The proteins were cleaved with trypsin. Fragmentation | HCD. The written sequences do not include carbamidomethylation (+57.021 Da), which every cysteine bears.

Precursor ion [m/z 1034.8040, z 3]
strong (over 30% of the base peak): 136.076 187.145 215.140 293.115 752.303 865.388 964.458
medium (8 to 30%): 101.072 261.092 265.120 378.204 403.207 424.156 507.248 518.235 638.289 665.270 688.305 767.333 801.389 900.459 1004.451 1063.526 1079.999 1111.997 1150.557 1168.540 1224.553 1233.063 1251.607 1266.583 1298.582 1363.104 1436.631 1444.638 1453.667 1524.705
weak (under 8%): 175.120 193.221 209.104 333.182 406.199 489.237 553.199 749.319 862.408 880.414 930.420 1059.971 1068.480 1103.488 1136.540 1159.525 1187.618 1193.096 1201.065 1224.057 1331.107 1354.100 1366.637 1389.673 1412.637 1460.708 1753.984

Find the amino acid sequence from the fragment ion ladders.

Charge 3+ and m/z 1034.8040 put the neutral mass of the precursor at 3101.390 Da.

y series | from C-terminus | start H2O + H+ (19.018):
y1 175.120: +156.102 = R
y3 403.207: +228.087 = tentatively M + P, or N + N, order unknown
y4 518.235: +115.028 = D
y5 665.270: +147.035 = M(+15.99)
y6 752.303: +87.033 = S
y7 865.388: +113.085 = L/I
y8 964.458: +99.070 = V
y9 1063.526: +99.068 = V
y10 1150.557: +87.031 = S
y11 1251.607: +101.050 = T
y12 1366.637: +115.030 = D
y13 1453.667: +87.030 = S
y14 1524.705: +71.038 = A
Intact peptide (MH+) less the final y ion: 1577.69 = a gap (residues unknown)

The b series goes from the N-terminus, and its starting value is a proton (1.007):
b2 215.140: +214.133 = tentatively L/I + T, order unknown
b3 378.204: +163.064 = Y
b4 507.248: +129.044 = E
b5 638.289: +131.041 = M
b6 767.333: +129.044 = E
b7 880.414: +113.081 = L/I

Between the cleavages of b 880.414 and y 1524.705, by the precursor mass: 698.29 = a gap (residues unknown)

These singly charged ions give only part of the sequence: <gap 214.133>YEMEL<gap 698.29>ASDTSVVLSM(+15.99)D<gap 228.087>R. Leu and Ile weigh the same, so both are written L.

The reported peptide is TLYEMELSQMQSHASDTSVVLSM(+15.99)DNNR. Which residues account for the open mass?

Gap 214.133 -> TL (214.132)
Gap 698.29 -> SQMQSH (698.281)
Gap 228.087 -> NN (228.086)
Calculated mass 3101.374 Da; observed 3101.390 Da.

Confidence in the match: confident
Assigned peaks: imm. Q 101.072, imm. Y 136.076, y1+ 175.120, a2+ 187.145, HA internal 209.104, b2+ 215.140, EM internal 261.092, YE-CO internal 265.120, YE internal 293.115, b3+ 378.204, y3+ 403.207, LYE internal 406.199, YEM internal 424.156, b4-H2O+ 489.237, b4+ 507.248, y4+ 518.235, YEME internal 553.199, b5+ 638.289, y5+ 665.270, y6-CH4SO+ 688.305, b6-H2O+ 749.319, y6+ 752.303, b6+ 767.333, y7-CH4SO+ 801.389, b7-H2O+ 862.408, y7+ 865.388, b7+ 880.414, y8-CH4SO+ 900.459, y17-NH3++ 930.420, y8+ 964.458, y18++ 1004.451, y19-NH3++ 1059.971, y9+ 1063.526, y19++ 1068.480, y20-CH4SO++ 1079.999, y20-NH3++ 1103.488, y20++ 1111.997, y21-CH4SO++ 1136.540, y10+ 1150.557, y21-H2O++ 1159.525, y21++ 1168.540, y22-CH4SO++ 1201.065, y22-H2O++ 1224.057, y22-NH3++ 1224.553, y22++ 1233.063, y11+ 1251.607, y23-CH4SO++ 1266.583, y23++ 1298.582, y24-CH4SO++ 1331.107, y24-H2O++ 1354.100, y24++ 1363.104, y12+ 1366.637, y13-CH4SO+ 1389.673, y25-CH4SO++ 1412.637, y13-NH3+ 1436.631, y25++ 1444.638, y13+ 1453.667, y14-CH4SO+ 1460.708, y14+ 1524.705